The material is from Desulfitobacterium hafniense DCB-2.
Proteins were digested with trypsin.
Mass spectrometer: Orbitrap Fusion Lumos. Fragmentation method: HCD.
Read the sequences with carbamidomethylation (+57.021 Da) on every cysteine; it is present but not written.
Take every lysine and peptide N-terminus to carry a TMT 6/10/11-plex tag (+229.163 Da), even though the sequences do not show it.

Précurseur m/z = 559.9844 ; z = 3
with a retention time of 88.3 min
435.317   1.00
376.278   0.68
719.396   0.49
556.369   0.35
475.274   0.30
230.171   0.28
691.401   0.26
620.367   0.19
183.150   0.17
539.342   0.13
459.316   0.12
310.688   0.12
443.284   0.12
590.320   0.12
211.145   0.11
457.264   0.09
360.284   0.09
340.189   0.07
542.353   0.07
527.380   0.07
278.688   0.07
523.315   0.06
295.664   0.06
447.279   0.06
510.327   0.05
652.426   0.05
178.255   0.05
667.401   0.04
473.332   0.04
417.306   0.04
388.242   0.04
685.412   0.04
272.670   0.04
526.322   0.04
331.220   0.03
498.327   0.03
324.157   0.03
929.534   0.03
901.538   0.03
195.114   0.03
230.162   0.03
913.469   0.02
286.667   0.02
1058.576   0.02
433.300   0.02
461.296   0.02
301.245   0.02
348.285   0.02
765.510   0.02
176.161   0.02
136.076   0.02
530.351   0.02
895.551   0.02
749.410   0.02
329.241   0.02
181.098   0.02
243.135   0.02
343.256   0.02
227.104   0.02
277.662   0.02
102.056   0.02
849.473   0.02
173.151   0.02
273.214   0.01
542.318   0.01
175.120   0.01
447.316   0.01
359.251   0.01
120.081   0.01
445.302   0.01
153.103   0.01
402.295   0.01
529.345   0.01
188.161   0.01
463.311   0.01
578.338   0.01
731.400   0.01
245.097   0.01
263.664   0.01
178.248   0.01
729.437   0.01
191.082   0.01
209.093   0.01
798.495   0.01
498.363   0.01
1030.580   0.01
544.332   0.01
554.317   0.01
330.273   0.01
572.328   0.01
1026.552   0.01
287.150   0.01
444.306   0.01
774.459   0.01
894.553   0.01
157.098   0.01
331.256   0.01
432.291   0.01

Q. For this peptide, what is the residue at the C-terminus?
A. Lysine (K)

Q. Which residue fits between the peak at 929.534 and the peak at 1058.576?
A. The spacing comes out at 129.042. That corresponds to glutamate (E), residue mass 129.043.

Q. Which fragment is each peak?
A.
| m/z | ion |
|---|---|
| 376.278 | y1 |
| 523.315 | y2 |
| 620.367 | y3 |
| 310.688 | y3++ |
| 749.410 | y4 |
| 331.220 | b1 |
| 388.242 | b2 |
| 475.274 | b3 |
| 572.328 | b4 |
| 719.396 | b5 |
| 929.534 | b7 |
| 1058.576 | b8 |
| 359.251 | y1-NH3 |
| 459.316 | y2-CH4SO |
| 556.369 | y3-CH4SO |
| 278.688 | y3-CH4SO++ |
| 685.412 | y4-CH4SO |
| 731.400 | y4-H2O |
| 798.495 | y5-CH4SO |
| 895.551 | y6-CH4SO |
| 457.264 | b3-H2O |
| 554.317 | b4-H2O |
| 447.279 | a3 |
| 544.332 | a4 |
| 691.401 | a5 |
| 901.538 | a7 |
| 1030.580 | a8 |
| 340.189 | int(PLE) |
| 102.056 | imm E |
| 120.081 | imm F |
| 230.171 | tag ion |

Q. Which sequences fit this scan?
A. TGSPFPLEPM(ox)K
Probability: 99%

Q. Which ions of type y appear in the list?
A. y1, y2, y3 and y4.

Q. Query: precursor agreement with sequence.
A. The m/z should be 559.9811 in theory, so the error is +6.0 ppm.

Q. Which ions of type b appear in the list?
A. b1, b2, b3, b4, b5, b7 and b8.

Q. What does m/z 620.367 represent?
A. m/z 620.367: y3, the last 3 residues (PMK), charge 1+.